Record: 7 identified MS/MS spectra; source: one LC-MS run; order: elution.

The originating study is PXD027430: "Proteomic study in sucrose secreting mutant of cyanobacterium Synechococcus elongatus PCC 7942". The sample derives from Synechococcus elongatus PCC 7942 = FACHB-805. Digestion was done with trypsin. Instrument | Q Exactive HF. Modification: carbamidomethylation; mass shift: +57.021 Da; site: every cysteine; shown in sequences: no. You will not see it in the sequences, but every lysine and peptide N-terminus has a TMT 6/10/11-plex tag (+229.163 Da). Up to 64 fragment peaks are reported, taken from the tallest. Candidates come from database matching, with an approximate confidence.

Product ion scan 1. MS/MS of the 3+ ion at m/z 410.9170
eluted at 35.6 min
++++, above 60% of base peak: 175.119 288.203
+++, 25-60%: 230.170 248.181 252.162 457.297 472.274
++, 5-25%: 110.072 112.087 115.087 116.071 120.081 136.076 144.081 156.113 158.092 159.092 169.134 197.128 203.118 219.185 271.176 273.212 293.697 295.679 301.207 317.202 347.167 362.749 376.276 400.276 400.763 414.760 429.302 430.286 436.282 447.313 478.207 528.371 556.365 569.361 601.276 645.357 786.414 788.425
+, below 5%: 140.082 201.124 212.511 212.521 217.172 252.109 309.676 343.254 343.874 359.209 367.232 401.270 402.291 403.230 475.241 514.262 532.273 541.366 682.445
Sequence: SLRLEDIR, probability 99%
Modifications: only the fixed ones
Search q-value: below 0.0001
Measured neutral mass: 1229.729 Da
Order taken from the database: none
Matched peaks: 175.12 is y1, 288.20 is y2, 403.23 is y3, 532.27 is y4, 645.36 is y5, 317.20 is b1, 430.29 is b2, 293.70 is b3²⁺, 414.76 is b5²⁺, 472.27 is b6²⁺, 158.09 is y1-NH3, 271.18 is y2-NH3, 514.26 is y4-H2O, 569.36 is b3-NH3, 682.45 is b4-NH3, 402.29 is a2, 112.09 is imm. R-NH3, 230.17 is tag ion

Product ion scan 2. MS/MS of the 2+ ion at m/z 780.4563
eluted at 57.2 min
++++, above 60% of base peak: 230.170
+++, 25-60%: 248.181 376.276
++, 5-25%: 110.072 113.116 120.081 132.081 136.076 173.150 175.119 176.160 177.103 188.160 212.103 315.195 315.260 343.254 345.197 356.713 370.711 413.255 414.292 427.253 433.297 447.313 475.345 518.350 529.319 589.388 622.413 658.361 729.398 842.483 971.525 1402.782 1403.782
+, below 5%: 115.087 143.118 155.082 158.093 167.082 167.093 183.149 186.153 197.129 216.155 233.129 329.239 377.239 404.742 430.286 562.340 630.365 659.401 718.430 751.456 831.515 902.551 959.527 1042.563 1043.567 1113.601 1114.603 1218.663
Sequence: IADEALEAAAK, probability 99%
Modifications: only the fixed ones
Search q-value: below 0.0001
Measured neutral mass: 1558.898 Da
Order taken from the database: none
Matched peaks: 376.28 is y1, 447.31 is y2, 518.35 is y3, 589.39 is y4, 718.43 is y5, 831.52 is y6, 902.55 is y7, 343.25 is b1, 414.29 is b2, 529.32 is b3, 658.36 is b4, 729.40 is b5, 842.48 is b6, 971.53 is b7, 1042.56 is b8, 1113.60 is b9, 430.29 is y2-NH3, 315.26 is a1, 630.37 is a4, 230.17 is tag ion, 1043.57 is b8+i, 1114.60 is b9+i

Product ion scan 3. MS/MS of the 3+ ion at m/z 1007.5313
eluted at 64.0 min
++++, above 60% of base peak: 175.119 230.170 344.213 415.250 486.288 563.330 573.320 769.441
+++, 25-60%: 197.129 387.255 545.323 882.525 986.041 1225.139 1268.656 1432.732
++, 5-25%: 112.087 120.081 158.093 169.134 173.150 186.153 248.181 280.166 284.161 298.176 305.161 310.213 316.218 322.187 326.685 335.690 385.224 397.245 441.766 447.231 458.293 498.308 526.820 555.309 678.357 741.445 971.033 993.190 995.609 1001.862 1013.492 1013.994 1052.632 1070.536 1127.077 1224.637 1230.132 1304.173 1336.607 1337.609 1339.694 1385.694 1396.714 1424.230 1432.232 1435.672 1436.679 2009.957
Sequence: NAASPVLIGSTGSALVGTCGGSRDQLFR, probability 90%
Modifications: only the fixed ones
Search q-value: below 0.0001
Measured neutral mass: 3019.572 Da
Order taken from the database: P5-V6, S10-R23, Q25-L26
Matched peaks: 175.12 is y1, 322.19 is y2, 563.33 is y4, 678.36 is y5, 1013.49 is y20²⁺, 1224.64 is y24²⁺, 344.21 is b1, 415.25 is b2, 486.29 is b3, 573.32 is b4, 769.44 is b6, 882.53 is b7, 995.61 is b8, 1052.63 is b9, 158.09 is y1-NH3, 305.16 is y2-NH3, 545.32 is y4-H2O, 1336.61 is y12-NH3, 1435.67 is y13-NH3, 555.31 is b4-H2O, 316.22 is a1, 387.26 is a2, 458.29 is a3, 741.45 is a6, 1001.86 is parent-NH3³⁺, 169.13 is internal PV-CO, 197.13 is internal PV, 284.16 is internal SPV, 310.21 is internal PVL, 397.25 is internal SPVL, 112.09 is imm. R-NH3, 120.08 is imm. F, 230.17 is tag ion, 1013.99 is y20²⁺+i, 1337.61 is y12-NH3+i, 1436.68 is y13-NH3+i

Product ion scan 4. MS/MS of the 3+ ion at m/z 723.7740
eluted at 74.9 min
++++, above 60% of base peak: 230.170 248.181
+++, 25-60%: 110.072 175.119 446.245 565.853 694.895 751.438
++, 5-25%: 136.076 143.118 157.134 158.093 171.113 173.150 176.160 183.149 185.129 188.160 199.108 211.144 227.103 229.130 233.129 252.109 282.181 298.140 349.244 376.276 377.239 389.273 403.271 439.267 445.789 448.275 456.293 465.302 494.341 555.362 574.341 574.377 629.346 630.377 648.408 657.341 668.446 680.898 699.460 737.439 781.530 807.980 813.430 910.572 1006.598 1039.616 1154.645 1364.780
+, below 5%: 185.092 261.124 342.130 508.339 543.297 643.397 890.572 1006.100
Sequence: FAKPLDEELIVPLAR, probability 99%
Modifications: only the fixed ones
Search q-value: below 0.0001
Measured neutral mass: 2168.300 Da
Order taken from the database: P4-L5, P12-A14
Matched peaks: 175.12 is y1, 456.29 is y4, 555.36 is y5, 668.45 is y6, 781.53 is y7, 910.57 is y8, 1039.62 is y9, 1154.65 is y10, 1364.78 is y12, 377.24 is b1, 448.28 is b2, 403.27 is b3²⁺, 508.34 is b5²⁺, 565.85 is b6²⁺, 630.38 is b7²⁺, 694.90 is b8²⁺, 751.44 is b9²⁺, 807.98 is b10²⁺, 158.09 is y1-NH3, 229.13 is y2-NH3, 439.27 is y4-NH3, 349.24 is a1, 282.18 is internal PLA, 230.17 is tag ion

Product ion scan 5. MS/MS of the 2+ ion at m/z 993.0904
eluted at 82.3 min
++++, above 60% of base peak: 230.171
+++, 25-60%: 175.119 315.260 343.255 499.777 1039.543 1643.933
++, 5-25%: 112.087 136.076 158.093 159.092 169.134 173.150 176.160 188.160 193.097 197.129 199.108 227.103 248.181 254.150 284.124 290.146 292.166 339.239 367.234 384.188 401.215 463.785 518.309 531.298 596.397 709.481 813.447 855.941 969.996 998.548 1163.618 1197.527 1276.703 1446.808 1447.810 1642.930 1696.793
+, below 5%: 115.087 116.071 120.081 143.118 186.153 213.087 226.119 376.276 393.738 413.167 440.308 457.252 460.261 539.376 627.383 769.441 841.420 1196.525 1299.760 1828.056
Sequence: LPVGIIGASGYGGVQLVR, probability 90%
Modifications: only the fixed ones
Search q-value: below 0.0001
Measured neutral mass: 1984.166 Da
Order taken from the database: G7-V17
Matched peaks: 175.12 is y1, 1163.62 is y12, 1276.70 is y13, 1446.81 is y15, 1642.93 is y17, 343.26 is b1, 440.31 is b2, 539.38 is b3, 596.40 is b4, 709.48 is b5, 158.09 is y1-NH3, 315.26 is a1, 254.15 is internal PVG, 367.23 is internal PVGI, 112.09 is imm. R-NH3, 136.08 is imm. Y, 230.17 is tag ion, 1447.81 is y15+i, 1643.93 is y17+i
Likely co-fragmented peptide: TEAVRPDPEGWLELDPEGELLPER, 3+, precursor 992.84. Ions: 401.22 is y3, 460.26 is b2, 531.30 is b3, 627.38 is y5, 813.45 is y7, 998.55 is b7, 1039.54 is y9

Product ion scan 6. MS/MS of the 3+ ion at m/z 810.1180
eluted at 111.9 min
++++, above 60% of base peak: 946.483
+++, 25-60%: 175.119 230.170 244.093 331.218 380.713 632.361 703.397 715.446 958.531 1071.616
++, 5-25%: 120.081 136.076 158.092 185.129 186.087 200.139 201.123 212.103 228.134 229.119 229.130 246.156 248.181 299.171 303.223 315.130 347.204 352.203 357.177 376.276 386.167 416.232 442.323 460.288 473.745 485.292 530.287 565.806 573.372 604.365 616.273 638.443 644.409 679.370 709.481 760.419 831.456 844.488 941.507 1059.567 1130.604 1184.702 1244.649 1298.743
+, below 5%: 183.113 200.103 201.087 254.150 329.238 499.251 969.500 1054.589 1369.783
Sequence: TPGFAGADLANLLNEAAILTAR, probability 99%
Modifications: only the fixed ones
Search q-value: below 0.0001
Measured neutral mass: 2427.332 Da
Order taken from the database: P2-G3
Matched peaks: 175.12 is y1, 246.16 is y2, 347.20 is y3, 460.29 is y4, 573.37 is y5, 644.41 is y6, 715.45 is y7, 844.49 is y8, 958.53 is y9, 1071.62 is y10, 1184.70 is y11, 1298.74 is y12, 1369.78 is y13, 331.22 is b1, 485.29 is b3, 632.36 is b4, 703.40 is b5, 760.42 is b6, 831.46 is b7, 946.48 is b8, 1059.57 is b9, 1130.60 is b10, 1244.65 is b11, 158.09 is y1-NH3, 229.13 is y2-NH3, 941.51 is y9-NH3, 1054.59 is y10-NH3, 303.22 is a1, 604.37 is a4, 185.13 is internal LA, 186.09 is internal AN, 200.10 is internal AGA, 200.14 is internal NL-CO, 201.09 is internal EA, 201.12 is internal DL-CO, 228.13 is internal NL, 229.12 is internal DL, 244.09 is internal NE, 299.17 is internal LAN, 315.13 is internal NEA, 357.18 is internal LNE, 386.17 is internal NEAA, 120.08 is imm. F, 230.17 is tag ion

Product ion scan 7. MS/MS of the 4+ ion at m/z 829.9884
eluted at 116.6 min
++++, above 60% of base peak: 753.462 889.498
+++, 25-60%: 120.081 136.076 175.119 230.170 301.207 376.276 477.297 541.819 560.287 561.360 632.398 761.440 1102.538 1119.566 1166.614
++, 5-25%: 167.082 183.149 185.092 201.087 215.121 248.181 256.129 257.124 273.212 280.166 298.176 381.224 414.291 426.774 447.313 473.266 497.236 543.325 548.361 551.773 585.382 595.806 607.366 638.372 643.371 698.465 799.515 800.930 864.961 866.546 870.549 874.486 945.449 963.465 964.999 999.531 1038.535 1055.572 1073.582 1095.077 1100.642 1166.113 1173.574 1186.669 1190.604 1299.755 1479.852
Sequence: ELLLTATELAALQQIPTSQTVLPLASLPR, probability 90%
Modifications: only the fixed ones
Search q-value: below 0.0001
Measured neutral mass: 3315.924 Da
Order taken from the database: E1-L3, T7-E8, L9-I15, P16-V21, P23-L24, A25-P28
Matched peaks: 175.12 is y1, 543.33 is y5, 753.46 is y7, 866.55 is y8, 1479.85 is y14, 585.38 is b3, 698.47 is b4, 799.52 is b5, 870.55 is b6, 1100.64 is b8, 230.17 is tag ion